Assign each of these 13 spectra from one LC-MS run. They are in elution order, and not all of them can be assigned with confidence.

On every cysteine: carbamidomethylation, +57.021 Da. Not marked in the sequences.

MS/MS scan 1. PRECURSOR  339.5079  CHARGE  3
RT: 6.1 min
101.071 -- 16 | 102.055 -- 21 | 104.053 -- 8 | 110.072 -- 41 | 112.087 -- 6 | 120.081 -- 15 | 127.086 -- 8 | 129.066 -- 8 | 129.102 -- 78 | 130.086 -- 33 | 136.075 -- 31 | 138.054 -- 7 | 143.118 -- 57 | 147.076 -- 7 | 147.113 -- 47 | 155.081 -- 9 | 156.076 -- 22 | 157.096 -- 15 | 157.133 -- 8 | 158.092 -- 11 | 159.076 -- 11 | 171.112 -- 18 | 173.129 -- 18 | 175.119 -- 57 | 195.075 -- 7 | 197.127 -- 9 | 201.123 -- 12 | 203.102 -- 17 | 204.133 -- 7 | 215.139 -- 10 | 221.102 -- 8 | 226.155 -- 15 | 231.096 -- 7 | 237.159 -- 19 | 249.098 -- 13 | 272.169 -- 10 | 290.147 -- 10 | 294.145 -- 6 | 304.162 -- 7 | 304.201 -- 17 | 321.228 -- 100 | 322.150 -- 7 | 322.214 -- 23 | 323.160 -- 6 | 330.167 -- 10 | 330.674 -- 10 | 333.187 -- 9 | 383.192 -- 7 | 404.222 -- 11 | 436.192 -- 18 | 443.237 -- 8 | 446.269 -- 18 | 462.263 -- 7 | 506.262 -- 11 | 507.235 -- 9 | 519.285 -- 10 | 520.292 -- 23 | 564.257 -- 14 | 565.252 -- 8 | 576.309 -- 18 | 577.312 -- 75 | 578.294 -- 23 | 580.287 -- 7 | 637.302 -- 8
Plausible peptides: no reliable match

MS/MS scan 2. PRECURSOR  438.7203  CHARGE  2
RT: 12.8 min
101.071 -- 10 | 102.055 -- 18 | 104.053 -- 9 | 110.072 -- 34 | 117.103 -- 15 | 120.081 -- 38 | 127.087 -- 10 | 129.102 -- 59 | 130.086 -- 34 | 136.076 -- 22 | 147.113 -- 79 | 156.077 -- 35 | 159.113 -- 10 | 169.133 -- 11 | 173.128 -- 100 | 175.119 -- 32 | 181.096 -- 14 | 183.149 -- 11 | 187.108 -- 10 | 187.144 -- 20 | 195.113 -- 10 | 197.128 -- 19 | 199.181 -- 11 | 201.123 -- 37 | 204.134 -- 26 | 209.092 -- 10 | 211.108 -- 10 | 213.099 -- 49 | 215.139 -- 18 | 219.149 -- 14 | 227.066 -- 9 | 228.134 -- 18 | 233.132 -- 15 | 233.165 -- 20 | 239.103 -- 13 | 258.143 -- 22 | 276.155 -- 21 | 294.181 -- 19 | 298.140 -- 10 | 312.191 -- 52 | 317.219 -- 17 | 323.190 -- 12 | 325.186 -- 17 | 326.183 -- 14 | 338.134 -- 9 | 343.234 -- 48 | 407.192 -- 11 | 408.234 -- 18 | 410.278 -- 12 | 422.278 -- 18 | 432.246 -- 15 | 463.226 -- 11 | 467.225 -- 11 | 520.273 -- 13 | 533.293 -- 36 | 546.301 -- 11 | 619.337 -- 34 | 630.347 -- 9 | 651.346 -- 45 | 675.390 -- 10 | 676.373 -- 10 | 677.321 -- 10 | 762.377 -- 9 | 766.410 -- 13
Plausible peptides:
1. EDVTDLGK [probable, 90%]
Ions assigned:
101.071 -- 10 "none" | 102.055 -- 18 "a1+" | 104.053 -- 9 "none" | 110.072 -- 34 "none" | 117.103 -- 15 "none" | 120.081 -- 38 "none" | 127.087 -- 10 "none" | 129.102 -- 59 "y1-H2O+" | 130.086 -- 34 "y1-NH3+" | 136.076 -- 22 "none" | 147.113 -- 79 "y1+" | 156.077 -- 35 "none" | 159.113 -- 10 "none" | 169.133 -- 11 "none" | 173.128 -- 100 "none" | 175.119 -- 32 "none" | 181.096 -- 14 "none" | 183.149 -- 11 "none" | 187.108 -- 10 "y2-NH3+" | 187.144 -- 20 "none" | 195.113 -- 10 "none" | 197.128 -- 19 "none" | 199.181 -- 11 "none" | 201.123 -- 37 "none" | 204.134 -- 26 "y2+" | 209.092 -- 10 "none" | 211.108 -- 10 "none" | 213.099 -- 49 "none" | 215.139 -- 18 "none" | 219.149 -- 14 "none" | 227.066 -- 9 "b2-H2O+" | 228.134 -- 18 "none" | 233.132 -- 15 "none" | 233.165 -- 20 "none" | 239.103 -- 13 "none" | 258.143 -- 22 "y5-H2O++" | 276.155 -- 21 "none" | 294.181 -- 19 "none" | 298.140 -- 10 "none" | 312.191 -- 52 "none" | 317.219 -- 17 "y3+" | 323.190 -- 12 "none" | 325.186 -- 17 "none" | 326.183 -- 14 "none" | 338.134 -- 9 "none" | 343.234 -- 48 "none" | 407.192 -- 11 "none" | 408.234 -- 18 "none" | 410.278 -- 12 "none" | 422.278 -- 18 "none" | 432.246 -- 15 "y4+" | 463.226 -- 11 "none" | 467.225 -- 11 "none" | 520.273 -- 13 "none" | 533.293 -- 36 "y5+" | 546.301 -- 11 "none" | 619.337 -- 34 "none" | 630.347 -- 9 "none" | 651.346 -- 45 "none" | 675.390 -- 10 "none" | 676.373 -- 10 "none" | 677.321 -- 10 "none" | 762.377 -- 9 "none" | 766.410 -- 13 "none"

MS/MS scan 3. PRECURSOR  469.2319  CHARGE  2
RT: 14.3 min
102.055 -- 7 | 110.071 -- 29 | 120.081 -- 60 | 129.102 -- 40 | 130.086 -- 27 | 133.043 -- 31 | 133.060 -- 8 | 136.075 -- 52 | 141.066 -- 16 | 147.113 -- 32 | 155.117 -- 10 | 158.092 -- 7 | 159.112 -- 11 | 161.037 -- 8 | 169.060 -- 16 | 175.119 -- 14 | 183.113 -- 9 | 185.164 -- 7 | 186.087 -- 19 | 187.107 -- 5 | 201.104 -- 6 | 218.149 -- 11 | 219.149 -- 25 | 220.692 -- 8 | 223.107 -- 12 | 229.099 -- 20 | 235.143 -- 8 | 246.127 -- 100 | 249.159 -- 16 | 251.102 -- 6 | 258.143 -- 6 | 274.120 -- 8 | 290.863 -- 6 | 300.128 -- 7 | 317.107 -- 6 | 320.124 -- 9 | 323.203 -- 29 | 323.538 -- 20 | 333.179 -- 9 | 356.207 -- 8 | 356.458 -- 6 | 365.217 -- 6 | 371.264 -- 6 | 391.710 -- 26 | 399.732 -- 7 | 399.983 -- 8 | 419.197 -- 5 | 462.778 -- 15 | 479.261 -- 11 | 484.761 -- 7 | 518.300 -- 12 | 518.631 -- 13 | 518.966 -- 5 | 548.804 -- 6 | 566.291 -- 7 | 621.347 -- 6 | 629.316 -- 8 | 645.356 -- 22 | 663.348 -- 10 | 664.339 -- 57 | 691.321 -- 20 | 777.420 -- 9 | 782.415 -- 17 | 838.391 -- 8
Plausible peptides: unknown

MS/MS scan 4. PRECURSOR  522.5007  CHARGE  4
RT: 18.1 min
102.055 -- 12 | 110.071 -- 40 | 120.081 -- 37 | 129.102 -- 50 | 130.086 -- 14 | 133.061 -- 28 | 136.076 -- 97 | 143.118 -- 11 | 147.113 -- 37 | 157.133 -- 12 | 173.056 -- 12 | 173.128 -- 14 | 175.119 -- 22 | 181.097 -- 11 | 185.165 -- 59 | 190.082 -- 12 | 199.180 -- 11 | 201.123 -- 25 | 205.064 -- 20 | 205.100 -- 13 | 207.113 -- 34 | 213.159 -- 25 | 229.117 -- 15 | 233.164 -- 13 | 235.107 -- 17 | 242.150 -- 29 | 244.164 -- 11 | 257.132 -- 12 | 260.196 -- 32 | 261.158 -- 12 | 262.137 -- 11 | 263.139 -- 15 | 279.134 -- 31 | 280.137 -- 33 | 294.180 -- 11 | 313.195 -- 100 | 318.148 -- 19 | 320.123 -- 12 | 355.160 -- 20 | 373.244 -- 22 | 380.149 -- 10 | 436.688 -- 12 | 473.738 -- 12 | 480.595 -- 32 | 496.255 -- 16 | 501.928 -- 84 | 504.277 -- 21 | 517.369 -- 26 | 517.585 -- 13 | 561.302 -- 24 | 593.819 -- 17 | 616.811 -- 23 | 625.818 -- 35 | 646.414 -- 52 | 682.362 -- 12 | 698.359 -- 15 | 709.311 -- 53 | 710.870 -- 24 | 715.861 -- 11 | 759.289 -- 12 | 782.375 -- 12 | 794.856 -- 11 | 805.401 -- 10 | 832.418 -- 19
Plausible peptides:
1. VLATNSDSDEHLHSTFASR [outside chance, 25%]
Ions assigned:
102.055 -- 12 "imm(E)" | 110.071 -- 40 "imm(H)" | 120.081 -- 37 "imm(F)" | 129.102 -- 50 "none" | 130.086 -- 14 "none" | 133.061 -- 28 "none" | 136.076 -- 97 "none" | 143.118 -- 11 "none" | 147.113 -- 37 "none" | 157.133 -- 12 "none" | 173.056 -- 12 "none" | 173.128 -- 14 "none" | 175.119 -- 22 "y1+" | 181.097 -- 11 "none" | 185.165 -- 59 "a2+" | 190.082 -- 12 "none" | 199.180 -- 11 "none" | 201.123 -- 25 "none" | 205.064 -- 20 "none" | 205.100 -- 13 "none" | 207.113 -- 34 "none" | 213.159 -- 25 "b2+" | 229.117 -- 15 "none" | 233.164 -- 13 "none" | 235.107 -- 17 "none" | 242.150 -- 29 "none" | 244.164 -- 11 "none" | 257.132 -- 12 "none" | 260.196 -- 32 "none" | 261.158 -- 12 "none" | 262.137 -- 11 "none" | 263.139 -- 15 "none" | 279.134 -- 31 "none" | 280.137 -- 33 "none" | 294.180 -- 11 "none" | 313.195 -- 100 "none" | 318.148 -- 19 "none" | 320.123 -- 12 "none" | 355.160 -- 20 "none" | 373.244 -- 22 "none" | 380.149 -- 10 "none" | 436.688 -- 12 "none" | 473.738 -- 12 "none" | 480.595 -- 32 "none" | 496.255 -- 16 "none" | 501.928 -- 84 "none" | 504.277 -- 21 "none" | 517.369 -- 26 "none" | 517.585 -- 13 "none" | 561.302 -- 24 "none" | 593.819 -- 17 "none" | 616.811 -- 23 "none" | 625.818 -- 35 "none" | 646.414 -- 52 "none" | 682.362 -- 12 "none" | 698.359 -- 15 "none" | 709.311 -- 53 "none" | 710.870 -- 24 "none" | 715.861 -- 11 "none" | 759.289 -- 12 "none" | 782.375 -- 12 "none" | 794.856 -- 11 "y14++" | 805.401 -- 10 "y7+" | 832.418 -- 19 "none"

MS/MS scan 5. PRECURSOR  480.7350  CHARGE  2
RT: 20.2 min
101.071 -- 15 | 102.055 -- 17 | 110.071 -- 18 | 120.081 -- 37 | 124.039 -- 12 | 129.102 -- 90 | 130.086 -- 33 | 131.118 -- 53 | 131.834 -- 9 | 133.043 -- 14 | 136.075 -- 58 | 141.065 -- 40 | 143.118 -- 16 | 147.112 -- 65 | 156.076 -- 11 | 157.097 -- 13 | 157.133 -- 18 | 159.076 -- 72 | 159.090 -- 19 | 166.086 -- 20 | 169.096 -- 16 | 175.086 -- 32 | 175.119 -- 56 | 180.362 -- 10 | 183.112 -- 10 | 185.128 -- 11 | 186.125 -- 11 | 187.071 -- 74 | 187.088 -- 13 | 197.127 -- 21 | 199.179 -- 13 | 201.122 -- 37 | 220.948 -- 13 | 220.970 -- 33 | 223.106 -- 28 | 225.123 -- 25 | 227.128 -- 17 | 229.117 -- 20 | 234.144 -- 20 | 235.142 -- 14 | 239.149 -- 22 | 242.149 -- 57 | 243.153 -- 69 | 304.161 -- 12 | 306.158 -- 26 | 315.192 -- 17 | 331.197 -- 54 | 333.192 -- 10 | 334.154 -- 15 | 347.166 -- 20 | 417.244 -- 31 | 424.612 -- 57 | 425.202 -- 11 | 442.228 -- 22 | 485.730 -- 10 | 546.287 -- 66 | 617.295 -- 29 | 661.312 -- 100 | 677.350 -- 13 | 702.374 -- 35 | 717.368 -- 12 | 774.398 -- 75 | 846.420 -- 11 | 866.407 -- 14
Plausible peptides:
1. GELDELER [probable, 95%]
Ions assigned:
101.071 -- 15 "none" | 102.055 -- 17 "imm(E)" | 110.071 -- 18 "none" | 120.081 -- 37 "none" | 124.039 -- 12 "none" | 129.102 -- 90 "none" | 130.086 -- 33 "none" | 131.118 -- 53 "none" | 131.834 -- 9 "none" | 133.043 -- 14 "none" | 136.075 -- 58 "none" | 141.065 -- 40 "none" | 143.118 -- 16 "none" | 147.112 -- 65 "none" | 156.076 -- 11 "none" | 157.097 -- 13 "none" | 157.133 -- 18 "none" | 159.076 -- 72 "a2+" | 159.090 -- 19 "none" | 166.086 -- 20 "none" | 169.096 -- 16 "none" | 175.086 -- 32 "none" | 175.119 -- 56 "y1+" | 180.362 -- 10 "none" | 183.112 -- 10 "none" | 185.128 -- 11 "none" | 186.125 -- 11 "none" | 187.071 -- 74 "b2+" | 187.088 -- 13 "none" | 197.127 -- 21 "none" | 199.179 -- 13 "none" | 201.122 -- 37 "none" | 220.948 -- 13 "none" | 220.970 -- 33 "none" | 223.106 -- 28 "none" | 225.123 -- 25 "none" | 227.128 -- 17 "none" | 229.117 -- 20 "none" | 234.144 -- 20 "none" | 235.142 -- 14 "none" | 239.149 -- 22 "none" | 242.149 -- 57 "none" | 243.153 -- 69 "none" | 304.161 -- 12 "y2+" | 306.158 -- 26 "none" | 315.192 -- 17 "none" | 331.197 -- 54 "none" | 333.192 -- 10 "none" | 334.154 -- 15 "none" | 347.166 -- 20 "none" | 417.244 -- 31 "y3+" | 424.612 -- 57 "none" | 425.202 -- 11 "none" | 442.228 -- 22 "none" | 485.730 -- 10 "none" | 546.287 -- 66 "y4+" | 617.295 -- 29 "none" | 661.312 -- 100 "y5+" | 677.350 -- 13 "none" | 702.374 -- 35 "none" | 717.368 -- 12 "none" | 774.398 -- 75 "y6+" | 846.420 -- 11 "none" | 866.407 -- 14 "none"

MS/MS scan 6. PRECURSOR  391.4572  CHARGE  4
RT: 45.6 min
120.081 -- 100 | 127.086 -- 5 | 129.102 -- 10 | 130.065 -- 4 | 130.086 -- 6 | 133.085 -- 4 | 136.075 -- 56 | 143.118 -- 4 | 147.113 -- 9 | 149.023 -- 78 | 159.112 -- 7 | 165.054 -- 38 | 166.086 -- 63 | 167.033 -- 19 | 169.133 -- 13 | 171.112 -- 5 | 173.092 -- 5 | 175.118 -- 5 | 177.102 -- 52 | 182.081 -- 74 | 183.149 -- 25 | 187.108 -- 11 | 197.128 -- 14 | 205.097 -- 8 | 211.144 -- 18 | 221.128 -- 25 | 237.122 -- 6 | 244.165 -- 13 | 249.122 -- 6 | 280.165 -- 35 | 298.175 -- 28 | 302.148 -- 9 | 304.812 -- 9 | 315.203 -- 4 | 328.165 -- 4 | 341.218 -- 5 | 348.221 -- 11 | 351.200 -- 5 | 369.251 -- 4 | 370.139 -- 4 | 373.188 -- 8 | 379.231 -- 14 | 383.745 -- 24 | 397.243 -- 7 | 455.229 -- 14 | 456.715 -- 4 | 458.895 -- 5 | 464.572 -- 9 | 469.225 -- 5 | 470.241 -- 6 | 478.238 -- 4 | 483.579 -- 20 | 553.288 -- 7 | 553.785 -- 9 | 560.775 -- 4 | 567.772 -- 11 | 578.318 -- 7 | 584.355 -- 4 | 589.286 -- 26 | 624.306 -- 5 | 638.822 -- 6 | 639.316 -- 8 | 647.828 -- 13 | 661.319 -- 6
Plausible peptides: unidentified

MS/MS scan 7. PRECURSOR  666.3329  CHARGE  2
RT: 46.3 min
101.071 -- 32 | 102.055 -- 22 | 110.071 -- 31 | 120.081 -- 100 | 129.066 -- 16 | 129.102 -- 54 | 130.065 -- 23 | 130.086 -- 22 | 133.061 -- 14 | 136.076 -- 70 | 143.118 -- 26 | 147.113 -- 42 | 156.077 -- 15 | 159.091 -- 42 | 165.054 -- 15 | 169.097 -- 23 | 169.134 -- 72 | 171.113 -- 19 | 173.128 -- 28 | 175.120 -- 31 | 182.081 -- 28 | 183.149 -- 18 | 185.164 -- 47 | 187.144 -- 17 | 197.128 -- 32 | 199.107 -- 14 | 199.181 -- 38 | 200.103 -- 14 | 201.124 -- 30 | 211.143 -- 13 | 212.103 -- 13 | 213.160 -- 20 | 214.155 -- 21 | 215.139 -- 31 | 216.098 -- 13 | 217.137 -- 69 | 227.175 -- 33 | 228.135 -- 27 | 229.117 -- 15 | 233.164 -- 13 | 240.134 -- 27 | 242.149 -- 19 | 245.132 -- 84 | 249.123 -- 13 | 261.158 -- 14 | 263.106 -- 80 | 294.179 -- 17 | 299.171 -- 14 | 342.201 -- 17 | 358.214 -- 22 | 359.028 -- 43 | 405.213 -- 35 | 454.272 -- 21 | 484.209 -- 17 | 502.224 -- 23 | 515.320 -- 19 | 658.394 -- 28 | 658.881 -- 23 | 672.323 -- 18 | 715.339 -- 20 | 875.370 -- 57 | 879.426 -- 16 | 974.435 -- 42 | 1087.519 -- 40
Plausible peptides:
1. LMLVCTEFYR [favoured, 70%]
Ions assigned:
101.071 -- 32 "none" | 102.055 -- 22 "imm(E)" | 110.071 -- 31 "none" | 120.081 -- 100 "imm(F)" | 129.066 -- 16 "none" | 129.102 -- 54 "none" | 130.065 -- 23 "none" | 130.086 -- 22 "none" | 133.061 -- 14 "none" | 136.076 -- 70 "imm(Y)" | 143.118 -- 26 "none" | 147.113 -- 42 "none" | 156.077 -- 15 "none" | 159.091 -- 42 "none" | 165.054 -- 15 "none" | 169.097 -- 23 "none" | 169.134 -- 72 "none" | 171.113 -- 19 "none" | 173.128 -- 28 "none" | 175.120 -- 31 "y1+" | 182.081 -- 28 "none" | 183.149 -- 18 "none" | 185.164 -- 47 "none" | 187.144 -- 17 "none" | 197.128 -- 32 "none" | 199.107 -- 14 "none" | 199.181 -- 38 "none" | 200.103 -- 14 "none" | 201.124 -- 30 "none" | 211.143 -- 13 "none" | 212.103 -- 13 "none" | 213.160 -- 20 "none" | 214.155 -- 21 "none" | 215.139 -- 31 "none" | 216.098 -- 13 "none" | 217.137 -- 69 "a2+" | 227.175 -- 33 "none" | 228.135 -- 27 "none" | 229.117 -- 15 "none" | 233.164 -- 13 "none" | 240.134 -- 27 "none" | 242.149 -- 19 "none" | 245.132 -- 84 "b2+" | 249.123 -- 13 "none" | 261.158 -- 14 "none" | 263.106 -- 80 "none" | 294.179 -- 17 "none" | 299.171 -- 14 "none" | 342.201 -- 17 "none" | 358.214 -- 22 "b3+" | 359.028 -- 43 "none" | 405.213 -- 35 "none" | 454.272 -- 21 "none" | 484.209 -- 17 "none" | 502.224 -- 23 "none" | 515.320 -- 19 "none" | 658.394 -- 28 "none" | 658.881 -- 23 "none" | 672.323 -- 18 "none" | 715.339 -- 20 "y5+" | 875.370 -- 57 "y6+" | 879.426 -- 16 "none" | 974.435 -- 42 "y7+" | 1087.519 -- 40 "y8+"

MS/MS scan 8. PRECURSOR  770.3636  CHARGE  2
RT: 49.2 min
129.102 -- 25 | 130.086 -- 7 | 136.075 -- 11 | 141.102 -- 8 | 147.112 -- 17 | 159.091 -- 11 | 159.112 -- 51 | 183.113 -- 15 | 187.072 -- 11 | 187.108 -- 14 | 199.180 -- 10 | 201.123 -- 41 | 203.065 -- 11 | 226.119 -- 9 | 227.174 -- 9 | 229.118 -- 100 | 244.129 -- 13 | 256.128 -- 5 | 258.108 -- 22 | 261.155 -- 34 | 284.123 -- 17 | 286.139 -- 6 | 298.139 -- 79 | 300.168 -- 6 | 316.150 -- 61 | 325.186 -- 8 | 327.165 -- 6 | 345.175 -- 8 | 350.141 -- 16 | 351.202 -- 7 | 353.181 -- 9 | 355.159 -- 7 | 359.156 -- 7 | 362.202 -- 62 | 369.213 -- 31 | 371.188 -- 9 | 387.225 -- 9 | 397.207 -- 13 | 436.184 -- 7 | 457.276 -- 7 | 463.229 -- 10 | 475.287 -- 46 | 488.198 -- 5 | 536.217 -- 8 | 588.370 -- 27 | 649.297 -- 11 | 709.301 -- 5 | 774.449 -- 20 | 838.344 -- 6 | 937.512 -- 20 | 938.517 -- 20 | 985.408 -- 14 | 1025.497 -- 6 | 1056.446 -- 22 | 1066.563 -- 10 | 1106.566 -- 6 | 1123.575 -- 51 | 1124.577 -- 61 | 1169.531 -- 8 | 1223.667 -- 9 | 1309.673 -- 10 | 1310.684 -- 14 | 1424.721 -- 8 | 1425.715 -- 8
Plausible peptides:
1. EGALLAFECLCEK [probable, 90%]
Ions assigned:
129.102 -- 25 "y1-H2O+" | 130.086 -- 7 "y1-NH3+" | 136.075 -- 11 "none" | 141.102 -- 8 "none" | 147.112 -- 17 "y1+" | 159.091 -- 11 "none" | 159.112 -- 51 "none" | 183.113 -- 15 "none" | 187.072 -- 11 "b2+" | 187.108 -- 14 "none" | 199.180 -- 10 "none" | 201.123 -- 41 "none" | 203.065 -- 11 "none" | 226.119 -- 9 "none" | 227.174 -- 9 "none" | 229.118 -- 100 "none" | 244.129 -- 13 "none" | 256.128 -- 5 "none" | 258.108 -- 22 "b3+" | 261.155 -- 34 "none" | 284.123 -- 17 "none" | 286.139 -- 6 "none" | 298.139 -- 79 "none" | 300.168 -- 6 "none" | 316.150 -- 61 "none" | 325.186 -- 8 "none" | 327.165 -- 6 "none" | 345.175 -- 8 "none" | 350.141 -- 16 "none" | 351.202 -- 7 "none" | 353.181 -- 9 "b4-H2O+" | 355.159 -- 7 "none" | 359.156 -- 7 "none" | 362.202 -- 62 "none" | 369.213 -- 31 "none" | 371.188 -- 9 "b4+" | 387.225 -- 9 "none" | 397.207 -- 13 "none" | 436.184 -- 7 "y3+" | 457.276 -- 7 "none" | 463.229 -- 10 "none" | 475.287 -- 46 "none" | 488.198 -- 5 "none" | 536.217 -- 8 "none" | 588.370 -- 27 "none" | 649.297 -- 11 "none" | 709.301 -- 5 "y5+" | 774.449 -- 20 "none" | 838.344 -- 6 "y6+" | 937.512 -- 20 "none" | 938.517 -- 20 "none" | 985.408 -- 14 "y7+" | 1025.497 -- 6 "none" | 1056.446 -- 22 "y8+" | 1066.563 -- 10 "none" | 1106.566 -- 6 "none" | 1123.575 -- 51 "none" | 1124.577 -- 61 "none" | 1169.531 -- 8 "y9+" | 1223.667 -- 9 "none" | 1309.673 -- 10 "none" | 1310.684 -- 14 "none" | 1424.721 -- 8 "none" | 1425.715 -- 8 "none"

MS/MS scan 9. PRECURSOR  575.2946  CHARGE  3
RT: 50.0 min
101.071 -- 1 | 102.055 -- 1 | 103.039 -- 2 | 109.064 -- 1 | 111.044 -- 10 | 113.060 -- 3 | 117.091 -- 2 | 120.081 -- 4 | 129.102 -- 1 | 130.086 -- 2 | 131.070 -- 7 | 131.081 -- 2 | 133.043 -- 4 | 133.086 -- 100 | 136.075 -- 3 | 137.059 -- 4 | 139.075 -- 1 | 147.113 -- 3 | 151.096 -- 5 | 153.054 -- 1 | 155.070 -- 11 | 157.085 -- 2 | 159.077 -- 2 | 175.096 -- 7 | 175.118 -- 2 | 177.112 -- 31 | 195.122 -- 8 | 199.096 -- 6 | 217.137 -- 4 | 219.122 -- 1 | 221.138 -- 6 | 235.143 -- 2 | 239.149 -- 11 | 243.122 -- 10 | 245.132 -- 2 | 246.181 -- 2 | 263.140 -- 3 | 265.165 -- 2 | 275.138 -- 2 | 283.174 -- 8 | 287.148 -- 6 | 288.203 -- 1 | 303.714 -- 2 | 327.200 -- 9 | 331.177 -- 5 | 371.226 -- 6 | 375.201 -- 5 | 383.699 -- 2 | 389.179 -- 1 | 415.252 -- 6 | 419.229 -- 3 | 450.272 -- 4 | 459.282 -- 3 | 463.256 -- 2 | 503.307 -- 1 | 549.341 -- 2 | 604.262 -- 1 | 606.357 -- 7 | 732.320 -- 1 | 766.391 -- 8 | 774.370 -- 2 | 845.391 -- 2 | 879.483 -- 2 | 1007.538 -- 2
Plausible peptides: no reliable match

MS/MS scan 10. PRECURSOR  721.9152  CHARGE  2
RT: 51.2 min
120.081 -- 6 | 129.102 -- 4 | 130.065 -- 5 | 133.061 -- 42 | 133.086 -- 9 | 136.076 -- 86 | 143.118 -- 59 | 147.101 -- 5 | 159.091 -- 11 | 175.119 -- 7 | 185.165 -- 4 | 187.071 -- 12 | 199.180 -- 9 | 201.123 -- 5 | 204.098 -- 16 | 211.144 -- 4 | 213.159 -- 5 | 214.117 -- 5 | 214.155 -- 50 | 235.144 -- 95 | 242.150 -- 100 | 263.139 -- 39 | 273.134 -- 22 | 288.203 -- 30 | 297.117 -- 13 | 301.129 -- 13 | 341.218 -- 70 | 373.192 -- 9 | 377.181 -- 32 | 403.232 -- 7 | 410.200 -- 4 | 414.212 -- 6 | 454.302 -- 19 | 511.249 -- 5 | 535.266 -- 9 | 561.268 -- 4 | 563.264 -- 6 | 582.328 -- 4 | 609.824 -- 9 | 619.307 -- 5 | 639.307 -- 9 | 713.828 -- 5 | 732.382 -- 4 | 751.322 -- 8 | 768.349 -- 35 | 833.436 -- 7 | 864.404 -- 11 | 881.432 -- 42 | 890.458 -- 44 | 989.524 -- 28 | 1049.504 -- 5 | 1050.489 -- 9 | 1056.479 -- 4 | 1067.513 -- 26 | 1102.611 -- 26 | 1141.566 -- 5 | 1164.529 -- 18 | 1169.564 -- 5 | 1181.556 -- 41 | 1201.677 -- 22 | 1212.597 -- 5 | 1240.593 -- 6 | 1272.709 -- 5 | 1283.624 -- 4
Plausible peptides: no reliable match

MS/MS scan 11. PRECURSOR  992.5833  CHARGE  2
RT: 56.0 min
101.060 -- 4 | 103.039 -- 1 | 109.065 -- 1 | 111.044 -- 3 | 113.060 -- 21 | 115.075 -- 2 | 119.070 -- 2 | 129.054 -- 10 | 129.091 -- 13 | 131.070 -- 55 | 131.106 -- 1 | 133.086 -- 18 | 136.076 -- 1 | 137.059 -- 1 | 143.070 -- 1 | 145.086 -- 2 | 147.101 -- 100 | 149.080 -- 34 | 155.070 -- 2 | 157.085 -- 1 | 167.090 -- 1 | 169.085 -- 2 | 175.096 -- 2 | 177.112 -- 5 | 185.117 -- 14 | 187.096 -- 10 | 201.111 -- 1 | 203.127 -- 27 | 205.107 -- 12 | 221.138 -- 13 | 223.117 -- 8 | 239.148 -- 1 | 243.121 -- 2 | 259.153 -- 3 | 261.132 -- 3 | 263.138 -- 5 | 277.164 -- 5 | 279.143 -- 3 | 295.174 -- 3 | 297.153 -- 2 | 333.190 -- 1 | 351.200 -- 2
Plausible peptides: not identified

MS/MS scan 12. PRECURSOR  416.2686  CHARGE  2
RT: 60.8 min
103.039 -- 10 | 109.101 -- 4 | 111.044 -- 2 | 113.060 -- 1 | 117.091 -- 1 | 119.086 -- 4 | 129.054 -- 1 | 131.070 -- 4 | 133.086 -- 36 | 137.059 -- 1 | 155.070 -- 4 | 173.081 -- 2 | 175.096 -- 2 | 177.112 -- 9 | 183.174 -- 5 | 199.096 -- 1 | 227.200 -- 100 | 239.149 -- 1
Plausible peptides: unidentified

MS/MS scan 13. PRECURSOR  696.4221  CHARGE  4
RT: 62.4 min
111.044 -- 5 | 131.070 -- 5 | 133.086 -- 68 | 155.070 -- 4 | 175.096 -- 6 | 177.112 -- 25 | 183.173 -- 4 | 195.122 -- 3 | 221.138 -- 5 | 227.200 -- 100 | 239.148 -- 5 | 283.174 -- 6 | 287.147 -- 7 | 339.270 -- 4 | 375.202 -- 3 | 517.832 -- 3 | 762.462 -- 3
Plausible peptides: unknown

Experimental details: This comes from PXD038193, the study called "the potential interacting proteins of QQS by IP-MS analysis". Biological source: Arabidopsis thaliana. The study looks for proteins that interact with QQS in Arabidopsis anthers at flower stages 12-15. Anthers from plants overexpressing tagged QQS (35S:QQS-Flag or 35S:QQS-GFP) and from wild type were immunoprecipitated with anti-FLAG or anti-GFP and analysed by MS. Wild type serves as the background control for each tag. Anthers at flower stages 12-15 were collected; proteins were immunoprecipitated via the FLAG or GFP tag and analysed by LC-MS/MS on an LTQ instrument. Sample conditions: material: anthers; time: flower stage 12-15; genotype: QQS overexpression (35S:QQS-GFP); extract: anti-GFP immunoprecipitation. Digestion protease: trypsin. Mass spectrometer: LTQ. Fragmentation method: HCD.